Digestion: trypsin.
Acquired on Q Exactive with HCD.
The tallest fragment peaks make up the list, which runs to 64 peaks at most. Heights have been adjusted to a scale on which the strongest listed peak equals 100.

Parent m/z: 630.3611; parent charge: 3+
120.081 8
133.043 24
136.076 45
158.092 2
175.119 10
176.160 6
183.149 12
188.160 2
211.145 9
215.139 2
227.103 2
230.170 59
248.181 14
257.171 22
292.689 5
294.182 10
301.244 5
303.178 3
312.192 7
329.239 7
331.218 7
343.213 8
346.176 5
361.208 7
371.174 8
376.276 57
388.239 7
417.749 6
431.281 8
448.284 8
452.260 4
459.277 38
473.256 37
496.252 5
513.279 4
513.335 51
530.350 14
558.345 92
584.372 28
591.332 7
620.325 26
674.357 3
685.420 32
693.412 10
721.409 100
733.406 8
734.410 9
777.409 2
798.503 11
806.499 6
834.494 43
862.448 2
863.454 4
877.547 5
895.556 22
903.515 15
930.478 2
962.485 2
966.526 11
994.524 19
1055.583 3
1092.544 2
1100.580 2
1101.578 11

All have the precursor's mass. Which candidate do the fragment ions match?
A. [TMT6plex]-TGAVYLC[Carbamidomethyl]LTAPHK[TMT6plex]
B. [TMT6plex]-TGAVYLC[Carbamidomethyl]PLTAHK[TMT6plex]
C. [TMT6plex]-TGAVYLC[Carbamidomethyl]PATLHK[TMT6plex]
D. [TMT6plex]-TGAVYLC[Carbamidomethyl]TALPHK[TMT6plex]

B fits best. Matched ions (b and y): 13 for A, 18 for B, 14 for C and 13 for D.

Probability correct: 99%
Annotated peaks:
| m/z | ion |
|---|---|
| 376.28 | y1 |
| 513.34 | y2 |
| 257.17 | y2²⁺ |
| 584.37 | y3 |
| 292.69 | y3²⁺ |
| 685.42 | y4 |
| 343.21 | y4²⁺ |
| 798.50 | y5 |
| 895.56 | y6 |
| 448.28 | y6²⁺ |
| 1055.58 | y7 |
| 331.22 | b1 |
| 388.24 | b2 |
| 459.28 | b3 |
| 558.35 | b4 |
| 721.41 | b5 |
| 834.49 | b6 |
| 994.52 | b7 |
| 877.55 | y6-H2O |
| 431.28 | a3 |
| 530.35 | a4 |
| 693.41 | a5 |
| 806.50 | a6 |
| 966.53 | a7 |
| 183.15 | int PL-CO |
| 211.15 | int PL |
| 215.14 | int LT |
| 294.18 | int PLT-H2O |
| 312.19 | int PLT |
| 371.17 | int LC[Carbamidomethyl]P |
| 133.04 | Imm-C(cam) |
| 136.08 | Imm-Y |
| 230.17 | intact tag |